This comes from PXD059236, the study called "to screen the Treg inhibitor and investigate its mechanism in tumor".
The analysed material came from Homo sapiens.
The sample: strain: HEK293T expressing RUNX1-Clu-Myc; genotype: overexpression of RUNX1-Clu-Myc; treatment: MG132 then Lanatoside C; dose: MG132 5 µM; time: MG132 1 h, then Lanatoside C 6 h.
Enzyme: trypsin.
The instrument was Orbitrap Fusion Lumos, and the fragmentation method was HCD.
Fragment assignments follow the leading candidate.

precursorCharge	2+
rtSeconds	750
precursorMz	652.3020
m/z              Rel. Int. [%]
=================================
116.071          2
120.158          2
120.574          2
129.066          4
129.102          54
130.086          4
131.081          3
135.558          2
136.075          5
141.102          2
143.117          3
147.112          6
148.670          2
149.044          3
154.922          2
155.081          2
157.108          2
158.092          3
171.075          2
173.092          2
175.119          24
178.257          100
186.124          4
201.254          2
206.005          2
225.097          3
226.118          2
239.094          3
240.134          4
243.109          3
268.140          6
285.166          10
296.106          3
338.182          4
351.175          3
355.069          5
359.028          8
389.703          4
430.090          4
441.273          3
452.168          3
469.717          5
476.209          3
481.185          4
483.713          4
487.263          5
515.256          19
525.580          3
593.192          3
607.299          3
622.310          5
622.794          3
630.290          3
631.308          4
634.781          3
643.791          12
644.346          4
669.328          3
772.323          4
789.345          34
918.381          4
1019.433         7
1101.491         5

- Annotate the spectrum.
  y1 175.119, y2 338.182, y6 789.345, y7 918.381, y8 1019.433, b2 129.066, b3 285.166, b5 515.256, b7 669.328, b9^2 483.713, y1-H2O 157.108, y1-NH3 158.092, y3-NH3 481.185, y6-NH3 772.323, b3-NH3 268.140, a5 487.263, prec-NH3^2 643.791, internal PGHC(cam) 452.168, imm Y 136.075

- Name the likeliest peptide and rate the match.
  AGRTEPGHC(cam)YR - 99%

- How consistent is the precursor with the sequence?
  The theoretical m/z is 652.3017, which gives an error of +0.5 ppm.

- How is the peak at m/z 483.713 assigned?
  You are looking at b9^2 at m/z 483.713, which corresponds to the first 9 residues (AGRTEPGHC), charge 2+.

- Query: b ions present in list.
  b2, b3, b5, b7 and b9.

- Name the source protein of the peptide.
  Probable ATP-dependent RNA helicase DHX37 (DHX37, Q8IY37), residues 672 to 682.